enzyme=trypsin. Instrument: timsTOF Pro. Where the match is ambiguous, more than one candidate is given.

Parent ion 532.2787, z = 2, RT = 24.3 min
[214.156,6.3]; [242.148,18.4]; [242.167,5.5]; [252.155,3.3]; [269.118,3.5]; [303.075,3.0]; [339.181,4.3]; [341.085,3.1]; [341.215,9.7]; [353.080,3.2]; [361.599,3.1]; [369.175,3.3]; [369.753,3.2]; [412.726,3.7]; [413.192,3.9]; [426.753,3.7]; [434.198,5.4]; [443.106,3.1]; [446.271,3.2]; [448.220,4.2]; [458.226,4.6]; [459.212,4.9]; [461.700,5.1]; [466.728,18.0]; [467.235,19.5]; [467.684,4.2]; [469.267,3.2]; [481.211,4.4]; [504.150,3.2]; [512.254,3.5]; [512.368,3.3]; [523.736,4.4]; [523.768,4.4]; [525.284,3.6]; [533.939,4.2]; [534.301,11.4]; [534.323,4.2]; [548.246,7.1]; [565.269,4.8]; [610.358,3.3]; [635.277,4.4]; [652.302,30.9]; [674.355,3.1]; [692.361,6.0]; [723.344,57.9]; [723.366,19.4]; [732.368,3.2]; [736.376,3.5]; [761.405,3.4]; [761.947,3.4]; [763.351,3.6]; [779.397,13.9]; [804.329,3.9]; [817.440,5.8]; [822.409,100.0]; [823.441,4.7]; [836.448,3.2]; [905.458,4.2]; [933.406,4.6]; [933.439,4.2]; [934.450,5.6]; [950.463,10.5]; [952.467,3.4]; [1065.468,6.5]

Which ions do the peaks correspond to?
214.156	a2
242.148	b2
341.215	b3
434.198	y3-NH3
466.728	y8-H2O 2+
467.235	y8-H2O 2+ iso1
523.768	precursor-NH3 2+
548.246	y4-NH3
565.269	y4
635.277	y5-NH3
652.302	y5
723.344	y6
822.409	y7
933.439	y8-NH3
950.463	y8

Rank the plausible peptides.
IQVASNFER [confident]

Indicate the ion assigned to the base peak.
The peak at m/z 822.409 comes from y7, that is, the last 7 residues (VASNFER), charge 1+.

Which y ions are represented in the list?
y4, y5, y6, y7 and y8.

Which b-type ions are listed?
b2 and b3.

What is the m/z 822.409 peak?
The identity of the m/z 822.409 peak is y7: the last 7 residues (VASNFER), charge 1+.